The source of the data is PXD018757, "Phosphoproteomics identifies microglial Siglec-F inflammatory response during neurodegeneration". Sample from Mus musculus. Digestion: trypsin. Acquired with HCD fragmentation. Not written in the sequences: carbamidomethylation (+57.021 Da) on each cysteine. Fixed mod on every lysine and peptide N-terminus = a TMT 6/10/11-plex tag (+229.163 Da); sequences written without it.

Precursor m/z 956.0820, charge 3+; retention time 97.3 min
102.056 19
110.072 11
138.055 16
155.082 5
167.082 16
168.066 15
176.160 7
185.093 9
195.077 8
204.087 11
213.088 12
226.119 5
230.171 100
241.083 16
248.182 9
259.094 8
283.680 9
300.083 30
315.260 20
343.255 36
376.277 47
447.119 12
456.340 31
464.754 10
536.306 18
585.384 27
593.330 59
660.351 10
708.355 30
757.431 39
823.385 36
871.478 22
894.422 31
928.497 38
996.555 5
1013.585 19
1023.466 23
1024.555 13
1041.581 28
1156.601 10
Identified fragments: [(376.277, "y1"), (536.306, "y2"), (593.330, "y3"), (708.355, "y4"), (823.385, "y5"), (894.422, "y6"), (1023.466, "y7"), (343.255, "b1"), (456.340, "b2"), (585.384, "b3"), (757.431, "b5"), (871.478, "b6"), (928.497, "b7"), (1041.581, "b8"), (1156.601, "b9"), (1024.555, "b8-NH3"), (315.260, "a1"), (1013.585, "a8"), (241.083, "int EE-H2O"), (259.094, "int EE"), (102.056, "imm(E)"), (230.171, "cleaved tag")]
Call: ILEGDNGLDS[Phospho]DM[Oxidation]EEEADDGCK
Confidence: 0.99
Could also be: none
Calculated mass: 2865.1975 Da
Mass error: +9.3 ppm
Share of listed intensity explained: 77%
Bonds covered: 15 of 20
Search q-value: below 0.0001
Protein match: Caspase activity and apoptosis inhibitor 1 (Caap1, Q8VDY9)
Protein positions: 174-194
Precursor neutral mass: 2865.224 Da
Order not shown by the fragments: G4-D5, S10-E14